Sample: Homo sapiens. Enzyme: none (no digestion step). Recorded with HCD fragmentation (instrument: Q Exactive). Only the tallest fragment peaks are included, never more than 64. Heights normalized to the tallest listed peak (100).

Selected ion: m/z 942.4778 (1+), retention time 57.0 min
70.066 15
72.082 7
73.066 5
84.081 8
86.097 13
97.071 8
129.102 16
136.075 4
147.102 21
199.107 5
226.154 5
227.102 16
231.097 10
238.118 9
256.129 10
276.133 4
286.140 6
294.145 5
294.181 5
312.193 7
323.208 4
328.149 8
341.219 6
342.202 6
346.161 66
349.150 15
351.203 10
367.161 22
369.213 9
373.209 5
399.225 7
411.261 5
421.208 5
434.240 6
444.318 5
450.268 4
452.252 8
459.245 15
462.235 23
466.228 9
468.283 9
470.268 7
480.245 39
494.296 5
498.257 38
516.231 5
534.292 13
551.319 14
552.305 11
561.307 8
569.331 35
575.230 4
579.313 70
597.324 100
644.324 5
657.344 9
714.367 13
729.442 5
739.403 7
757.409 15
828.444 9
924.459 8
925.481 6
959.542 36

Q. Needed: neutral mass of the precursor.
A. 941.471 Da. Working: subtract the proton mass 1.00728 from the m/z, then multiply by 1.

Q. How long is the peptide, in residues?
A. Residues: 9.

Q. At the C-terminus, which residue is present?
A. T, that is, threonine.

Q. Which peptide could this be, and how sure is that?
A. VEGPTLPET - near certain, 99%

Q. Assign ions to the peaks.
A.
  346.161 y3
  459.245 y4
  657.344 y6
  714.367 y7
  286.140 b3
  597.324 b6
  231.097 y2-H2O
  328.149 y3-H2O
  466.228 b5-H2O
  579.313 b6-H2O
  569.331 a6
  924.459 p-H2O
  238.118 internal-GPT-H2O
  256.129 internal-GPT
  294.181 internal-PTL-H2O
  312.193 internal-PTL
  369.213 internal-GPTL
  70.066 immonium P
  72.082 immonium V
  86.097 immonium L/I

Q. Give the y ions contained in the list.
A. y3, y4, y6 and y7.

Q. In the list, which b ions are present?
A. b3 and b6.